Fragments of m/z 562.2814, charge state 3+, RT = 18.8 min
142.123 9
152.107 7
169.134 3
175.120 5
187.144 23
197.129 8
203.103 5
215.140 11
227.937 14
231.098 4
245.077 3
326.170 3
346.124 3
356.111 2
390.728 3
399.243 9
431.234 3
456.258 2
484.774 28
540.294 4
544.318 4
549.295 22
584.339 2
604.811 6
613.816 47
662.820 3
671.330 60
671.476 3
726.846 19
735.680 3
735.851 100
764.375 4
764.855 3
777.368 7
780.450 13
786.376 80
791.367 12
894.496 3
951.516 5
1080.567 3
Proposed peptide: LTEDEEGNPRLQQR - 0.99
Annotation: [(735.85, "y12++"), (786.38, "y13++"), (671.33, "y11++"), (613.82, "y10++"), (484.77, "y8++"), (187.14, "a2"), (549.30, "y9++"), (726.85, "y12-H2O++"), (780.45, "y6-NH3"), (215.14, "b2"), (399.24, "y6++"), (197.13, "b2-H2O"), (777.37, "y13-H2O++"), (604.81, "y10-H2O++"), (951.52, "y8-NH3"), (203.10, "int(TE-CO)"), (175.12, "y1"), (231.10, "int(TE)"), (540.29, "y9-H2O++"), (544.32, "y4"), (245.08, "int(ED)"), (894.50, "y7-NH3"), (346.12, "int(TED)"), (1080.57, "y9-NH3"), (390.73, "y6-NH3++"), (662.82, "y11-NH3++"), (431.23, "y3"), (326.17, "b3-H2O"), (456.26, "y7++")]

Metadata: Species in the dataset: Mus musculus and Heterocephalus glaber. Sample conditions: extract: in-gel tryptic digest. Digestion was done with trypsin. The peptide ions were fragmented by HCD; the mass spectrometer was Orbitrap Exploris 480.